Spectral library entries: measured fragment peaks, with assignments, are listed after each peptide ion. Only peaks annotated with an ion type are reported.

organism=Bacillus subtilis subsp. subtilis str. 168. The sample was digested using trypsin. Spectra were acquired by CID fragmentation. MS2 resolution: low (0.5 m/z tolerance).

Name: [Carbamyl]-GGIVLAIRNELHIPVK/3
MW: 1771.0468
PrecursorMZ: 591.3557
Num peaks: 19
243.16 7 a3
271.20 9 b3
343.31 6 y3
370.20 9 b4
371.23 1 b4 isotope
483.35 4 b5
501.54 6 y13(3+)
539.25 3 y14(3+)
553.39 7 y9(2+)
558.12 6 y15(3+)
576.42 2 y5-NH3
610.07 10 y10(2+)
645.63 26 y11(2+)
658.84 3 b12(2+)
702.17 62 y12(2+)
706.51 2 y6
715.66 6 b13(2+)
751.72 100 y13(2+)
836.57 4 y15(2+)
Match confidence: very likely, 90%

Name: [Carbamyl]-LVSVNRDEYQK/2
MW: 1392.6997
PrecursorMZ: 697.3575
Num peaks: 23
258.12 8 y2-NH3
275.13 9 y2
325.14 13 b3-H2O
438.27 30 y3
549.25 21 y4-H2O
567.33 52 y4
570.01 35 y9(2+)
619.44 57 y10(2+)
682.33 18 y5
688.80 100 p-H2O(2+)
827.44 68 b7
828.35 23 b7 isotope
838.47 8 y6
952.57 33 y7
953.52 9 y7 isotope
956.50 78 b8
957.52 22 b8 isotope
1102.70 10 b9-NH3
1119.60 54 b9
1138.71 24 y9
1220.67 9 y10-NH3
1247.63 55 b10
1248.62 28 b10 isotope
Match confidence: very likely, 90%

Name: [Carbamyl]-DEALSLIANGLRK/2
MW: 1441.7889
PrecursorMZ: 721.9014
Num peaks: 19
288.14 24 b2
359.17 47 b3
472.35 31 b4
541.32 64 b5-H2O
578.48 24 y11(2+)
587.43 35 y5
642.90 57 y12(2+)
654.38 45 b6-H2O
655.34 21 b6-H2O isotope
658.51 79 y6
659.61 22 y6 isotope
712.82 71 p-H2O(2+)
754.55 23 y7-NH3
771.54 100 y7
772.54 35 y7 isotope
884.70 51 y8
971.69 89 y9
972.69 26 y9 isotope
1296.68 43 b12
Match confidence: very likely, 85%

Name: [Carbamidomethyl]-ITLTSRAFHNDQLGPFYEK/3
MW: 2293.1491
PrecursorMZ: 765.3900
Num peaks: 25
543.03 11 b9(2+)
599.86 7 b10(2+)
637.49 8 y16(3+)
657.60 25 b11(2+)
674.64 14 y11(2+)
683.53 5 y5
721.67 24 b12(2+)
740.41 23 y6
741.49 10 y6 isotope
806.70 12 b14(2+)
853.46 13 y7
905.22 10 y15(2+)
928.46 7 b16(2+)
947.56 27 b8
948.70 12 b8 isotope
955.78 42 y16(2+)
964.59 8 y8-NH3
981.62 6 y8
1010.36 9 b17(2+)
1012.34 100 y17(2+)
1062.87 56 y18(2+)
1074.87 15 b18(2+)
1096.61 10 y9
1210.72 9 y10
1211.78 7 y10 isotope
Match confidence: very likely, 85%